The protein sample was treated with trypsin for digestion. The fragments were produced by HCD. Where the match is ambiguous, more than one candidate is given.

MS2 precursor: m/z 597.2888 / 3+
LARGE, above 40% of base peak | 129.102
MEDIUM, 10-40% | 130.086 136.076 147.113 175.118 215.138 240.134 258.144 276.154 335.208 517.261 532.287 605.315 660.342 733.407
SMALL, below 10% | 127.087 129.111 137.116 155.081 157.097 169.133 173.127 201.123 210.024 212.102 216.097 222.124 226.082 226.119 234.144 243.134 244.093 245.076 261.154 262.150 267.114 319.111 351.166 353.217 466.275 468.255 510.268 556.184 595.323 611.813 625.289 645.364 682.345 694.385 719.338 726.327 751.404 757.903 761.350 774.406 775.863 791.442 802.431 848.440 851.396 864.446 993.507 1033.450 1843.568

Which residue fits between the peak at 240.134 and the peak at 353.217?
Gap of 113.083 observed, consistent with residue mass 113.084 for leucine or isoleucine (L/I).

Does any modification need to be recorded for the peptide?
Yes. Reportable: cyclisation to pyroglutamate on the N-terminus.

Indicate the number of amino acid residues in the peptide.
Residue count: 15.

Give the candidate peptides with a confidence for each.
(pyro)-QKLEEDAEMKSLEEK
Estimated confidence: 99%

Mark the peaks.
y1-H2O at 129.102, y1-NH3 at 130.086, y1 at 147.113, b2-H2O at 222.124, b2 at 240.134, y2-H2O at 258.144, y2 at 276.154, b3-H2O at 335.208, b3 at 353.217, y5 at 605.315, b6 at 726.327, y6 at 733.407, y13++ at 775.863, y7 at 864.446